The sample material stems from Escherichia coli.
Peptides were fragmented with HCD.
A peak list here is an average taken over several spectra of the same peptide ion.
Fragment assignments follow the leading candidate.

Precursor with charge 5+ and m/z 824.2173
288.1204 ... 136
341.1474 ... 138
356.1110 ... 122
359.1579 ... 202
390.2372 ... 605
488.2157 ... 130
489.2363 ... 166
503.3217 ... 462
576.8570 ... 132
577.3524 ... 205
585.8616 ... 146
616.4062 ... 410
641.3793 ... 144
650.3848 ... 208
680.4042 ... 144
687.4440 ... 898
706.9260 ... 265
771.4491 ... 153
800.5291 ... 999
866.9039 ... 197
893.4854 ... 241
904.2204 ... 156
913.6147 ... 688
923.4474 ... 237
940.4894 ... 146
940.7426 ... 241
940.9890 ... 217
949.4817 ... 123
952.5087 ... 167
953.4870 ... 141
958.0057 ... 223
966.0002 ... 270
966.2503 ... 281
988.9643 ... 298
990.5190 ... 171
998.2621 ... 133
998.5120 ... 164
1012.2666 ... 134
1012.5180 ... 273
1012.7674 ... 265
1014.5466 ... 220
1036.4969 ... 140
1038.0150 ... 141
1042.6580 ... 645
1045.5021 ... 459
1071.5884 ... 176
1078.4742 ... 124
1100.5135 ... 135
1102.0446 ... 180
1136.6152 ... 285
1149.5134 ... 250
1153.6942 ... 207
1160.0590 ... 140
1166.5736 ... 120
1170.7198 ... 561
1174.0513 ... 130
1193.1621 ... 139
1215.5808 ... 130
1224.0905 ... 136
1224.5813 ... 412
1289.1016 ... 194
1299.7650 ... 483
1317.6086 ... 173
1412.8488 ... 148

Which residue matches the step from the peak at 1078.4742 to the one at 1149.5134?
A difference of 71.0392 is observed; it matches alanine (A), residue mass 71.0371.

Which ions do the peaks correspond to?
y3 +KDK: 390.24
y4 +I: 503.32
y5 +L: 616.41
y6 +A: 687.44
y7 +I: 800.53
y8 +I: 913.61
y9 +E: 1042.66
y10 +Q: 1170.72
y10(2+): 585.86
y11 +E: 1299.77
y11(2+): 650.38
y12 +L: 1412.85
y12(2+): 706.93
y13(2+) +E: 771.45
y15(2+) +DE: 893.49
y16(2+) +E: 958.01
y17(2+) +L: 1014.55
y19(2+) +ML: 1136.62
y20(2+) +I: 1193.16
y24(3+): 952.51
b4: 359.16
b10: 1078.47
b11 +A: 1149.51
b16(2+): 866.90
b17(2+) +I: 923.45
b18(2+) +M: 988.96
b19(2+) +L: 1045.50
b20(2+) +L: 1102.04
b21(2+) +E: 1166.57
b22(2+) +D: 1224.09
y10-NH3: 1153.69
y10-H2O(2+): 576.86
y10-NH3(2+): 577.35
y11-H2O(2+): 641.38
y16-NH3(2+): 949.48
b4-H2O: 341.15
b5-H2O: 488.22
b19-H2O(2+): 1036.50
b22-NH3(2+): 1215.58
int GET: 288.12

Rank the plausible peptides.
AGETFGEEKEAIFEGHIMLLEDEELEQEIIALIKDK (confident)

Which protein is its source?
Phosphoenolpyruvate-protein phosphotransferase (ptsI, P08839), residues 61 to 96.

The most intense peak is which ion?
Peak at m/z 800.5291, assigned y7: the last 7 residues (IALIKDK), charge 1+.

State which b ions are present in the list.
b4, b10, b11, b16, b17, b18, b19, b20, b21 and b22.

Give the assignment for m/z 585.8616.
m/z 585.8616 is labelled y10(2+), which refers to the last 10 residues (QEIIALIKDK), charge 2+.